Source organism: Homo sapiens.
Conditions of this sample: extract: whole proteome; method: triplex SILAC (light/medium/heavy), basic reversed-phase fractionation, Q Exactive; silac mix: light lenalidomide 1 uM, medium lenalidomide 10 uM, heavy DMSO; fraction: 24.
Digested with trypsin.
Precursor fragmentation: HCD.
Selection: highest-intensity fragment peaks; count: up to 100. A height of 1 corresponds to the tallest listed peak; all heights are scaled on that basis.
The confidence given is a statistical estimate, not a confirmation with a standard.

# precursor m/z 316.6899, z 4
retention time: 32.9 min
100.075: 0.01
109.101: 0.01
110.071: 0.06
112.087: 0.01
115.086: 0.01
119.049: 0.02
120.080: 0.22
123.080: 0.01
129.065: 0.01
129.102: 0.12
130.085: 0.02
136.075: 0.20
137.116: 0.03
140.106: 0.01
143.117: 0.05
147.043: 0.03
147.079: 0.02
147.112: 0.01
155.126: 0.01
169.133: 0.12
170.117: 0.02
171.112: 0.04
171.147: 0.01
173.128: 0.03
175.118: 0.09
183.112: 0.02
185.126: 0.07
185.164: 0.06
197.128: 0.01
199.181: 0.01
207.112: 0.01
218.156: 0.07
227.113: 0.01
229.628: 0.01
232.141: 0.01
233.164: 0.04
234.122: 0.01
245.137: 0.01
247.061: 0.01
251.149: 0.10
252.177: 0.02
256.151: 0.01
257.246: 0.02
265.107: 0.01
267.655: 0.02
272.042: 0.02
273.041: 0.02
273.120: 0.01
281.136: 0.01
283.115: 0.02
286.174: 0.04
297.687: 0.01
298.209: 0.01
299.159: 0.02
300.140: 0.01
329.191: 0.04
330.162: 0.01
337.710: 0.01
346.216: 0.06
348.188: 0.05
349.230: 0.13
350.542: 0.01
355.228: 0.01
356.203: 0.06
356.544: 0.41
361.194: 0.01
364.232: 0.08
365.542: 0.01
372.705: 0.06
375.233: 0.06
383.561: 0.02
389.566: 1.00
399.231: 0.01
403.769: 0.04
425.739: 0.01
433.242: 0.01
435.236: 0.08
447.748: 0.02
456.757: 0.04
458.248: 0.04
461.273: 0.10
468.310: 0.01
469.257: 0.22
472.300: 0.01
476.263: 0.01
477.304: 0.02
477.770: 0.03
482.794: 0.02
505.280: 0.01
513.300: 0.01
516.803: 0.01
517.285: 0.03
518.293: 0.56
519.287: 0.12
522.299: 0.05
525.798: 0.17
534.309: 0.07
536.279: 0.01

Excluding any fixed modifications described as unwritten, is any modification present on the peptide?
No, there is none to report.

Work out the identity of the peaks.
y1	175.12
y2	361.19
y3	458.25
y3++	229.63
y5++	356.20
y7++	477.77
y8++	534.31
y8+++	356.54
y9+++	389.57
b2	197.13
y6-NH3++	425.74
y7-NH3++	469.26
y8-NH3++	525.80
a2	169.13
imm. R-NH3	112.09

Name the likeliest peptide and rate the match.
PVLSRPRPWR
How sure: probable, 95%

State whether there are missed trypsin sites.
There are none.

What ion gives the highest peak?
The peak at m/z 389.566 is y9+++: the last 9 residues (VLSRPRPWR), charge 3+.

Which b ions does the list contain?
b2.